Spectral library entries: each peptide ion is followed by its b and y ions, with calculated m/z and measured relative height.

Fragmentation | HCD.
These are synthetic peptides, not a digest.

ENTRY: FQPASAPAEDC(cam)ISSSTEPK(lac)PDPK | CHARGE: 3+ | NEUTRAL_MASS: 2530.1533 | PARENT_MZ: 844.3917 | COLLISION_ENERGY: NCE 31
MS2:
147.1128|24 = y_1
244.1656|100 = y_2
276.1343|64 = b_2
359.1925|3 = y_3
377.2107|3 = y_6++
444.2242|11 = b_4
456.2453|71 = y_4
531.2562|11 = b_5
602.2933|21 = b_6
656.3614|2 = y_5
699.3461|1 = b_7
753.4141|56 = y_6
770.3832|8 = b_8
882.4567|10 = y_7
899.4258|4 = b_9
983.5044|5 = y_8
1014.4527|3 = b_10
1070.5364|17 = y_9
1157.5685|8 = y_10
1174.4834|1 = b_11
1244.6005|35 = y_11
1357.6846|4 = y_12
$$$$

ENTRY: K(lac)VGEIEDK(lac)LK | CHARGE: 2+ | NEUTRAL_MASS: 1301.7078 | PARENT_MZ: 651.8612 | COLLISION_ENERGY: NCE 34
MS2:
147.1128|100 = y_1
260.1969|32 = y_2
460.3130|47 = y_3
575.3399|60 = y_4
704.3825|78 = y_5
817.4666|73 = y_6
$$$$

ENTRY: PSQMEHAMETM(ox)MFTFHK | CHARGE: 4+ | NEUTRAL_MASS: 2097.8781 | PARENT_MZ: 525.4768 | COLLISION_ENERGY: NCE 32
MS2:
147.1128|56 = y_1
185.0921|38 = b_2
284.1717|68 = y_2
313.1506|26 = b_3
355.6500|34 = b_6++
391.1685|68 = b_7++
405.7020|19 = y_6++
431.2401|58 = y_3
444.1911|5 = b_4
456.6888|24 = b_8++
479.2197|13 = y_7++
521.2100|76 = b_9++
529.7435|3 = y_8++
532.2878|100 = y_4
571.7339|96 = b_10++
573.2337|10 = b_5
594.2648|10 = y_9++
596.2522|7 = y_14+++
645.2516|9 = b_11++
679.3562|95 = y_5
710.2927|17 = b_6
710.7719|2 = b_12++
781.3298|5 = b_7
810.3967|82 = y_6
912.3702|5 = b_8
957.4321|3 = y_7
1041.4128|5 = b_9
1058.4797|5 = y_8
1142.4604|7 = b_10
1187.5223|6 = y_9
$$$$